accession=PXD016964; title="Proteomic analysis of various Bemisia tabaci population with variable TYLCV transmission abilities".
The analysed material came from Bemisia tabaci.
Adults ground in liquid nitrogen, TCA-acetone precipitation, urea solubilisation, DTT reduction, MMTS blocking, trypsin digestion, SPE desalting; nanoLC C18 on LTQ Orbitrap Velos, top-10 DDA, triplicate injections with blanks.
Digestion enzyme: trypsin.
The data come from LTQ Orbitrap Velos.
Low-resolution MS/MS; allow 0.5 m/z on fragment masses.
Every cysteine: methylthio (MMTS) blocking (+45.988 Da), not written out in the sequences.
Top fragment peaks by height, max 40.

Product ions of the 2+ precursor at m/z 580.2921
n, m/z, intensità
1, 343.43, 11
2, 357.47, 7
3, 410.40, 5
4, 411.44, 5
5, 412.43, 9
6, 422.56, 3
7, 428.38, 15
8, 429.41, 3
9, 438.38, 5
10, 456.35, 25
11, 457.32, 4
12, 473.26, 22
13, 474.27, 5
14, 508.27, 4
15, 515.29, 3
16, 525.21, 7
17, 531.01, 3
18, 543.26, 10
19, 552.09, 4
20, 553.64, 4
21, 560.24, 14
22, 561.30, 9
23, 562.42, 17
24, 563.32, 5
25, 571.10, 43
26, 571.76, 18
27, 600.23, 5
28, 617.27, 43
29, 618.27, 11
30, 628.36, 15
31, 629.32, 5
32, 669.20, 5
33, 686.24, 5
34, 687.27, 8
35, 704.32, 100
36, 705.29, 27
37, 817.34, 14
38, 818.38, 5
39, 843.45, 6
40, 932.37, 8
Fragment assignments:
- b5, 456.35
- b5 13C, 457.32
- y4, 473.26
- y4 13C, 474.27
- a6, 515.29
- b6-H2O, 525.21
- b6, 543.26
- y5, 560.24
- parent-H2O++, 571.10
- y6, 617.27
- y6 13C, 618.27
- y7-H2O, 686.24
- b8, 687.27
- y7, 704.32
- y7 13C, 705.29
- y8, 817.34
- y8 13C, 818.38
- y9, 932.37
Peptide call: VGADISGSPNSR 0.90
Calculated monoisotopic mass: 1158.5629 Da; Explained intensity: 68%; Bond coverage: 6 of 11; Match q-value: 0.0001; Measured neutral mass: 1158.570 Da; Order taken from the database: V1-A3, P9-R12